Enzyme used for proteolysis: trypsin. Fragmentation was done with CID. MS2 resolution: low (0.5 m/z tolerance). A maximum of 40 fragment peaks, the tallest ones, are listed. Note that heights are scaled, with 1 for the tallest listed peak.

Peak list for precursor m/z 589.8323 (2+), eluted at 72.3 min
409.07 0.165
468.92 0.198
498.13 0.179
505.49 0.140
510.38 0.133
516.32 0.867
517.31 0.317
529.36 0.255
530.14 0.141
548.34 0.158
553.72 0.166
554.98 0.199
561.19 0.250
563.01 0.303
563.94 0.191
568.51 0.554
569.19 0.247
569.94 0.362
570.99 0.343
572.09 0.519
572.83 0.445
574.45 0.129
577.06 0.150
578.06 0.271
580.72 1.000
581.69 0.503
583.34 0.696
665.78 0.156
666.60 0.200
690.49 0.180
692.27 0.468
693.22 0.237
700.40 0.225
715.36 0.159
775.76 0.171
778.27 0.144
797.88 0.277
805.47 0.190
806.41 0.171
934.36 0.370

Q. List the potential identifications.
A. FPELYQLLR, probability 0.99

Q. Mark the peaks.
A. y8^2 = 516.32, y4 = 529.36, prec-18^2 = 580.72, y5 = 692.27, y5 M+1 = 693.22, b6 = 778.27, y6 = 805.47, y7 = 934.36

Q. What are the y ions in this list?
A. y4, y5, y6, y7 and y8.

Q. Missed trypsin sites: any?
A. No, none.

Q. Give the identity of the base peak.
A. The signal at m/z 580.72 is annotated prec-18^2: the whole peptide after loss of water.

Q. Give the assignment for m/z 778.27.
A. m/z 778.27 is identified as b6, representing the first 6 residues (FPELYQ), charge 1+.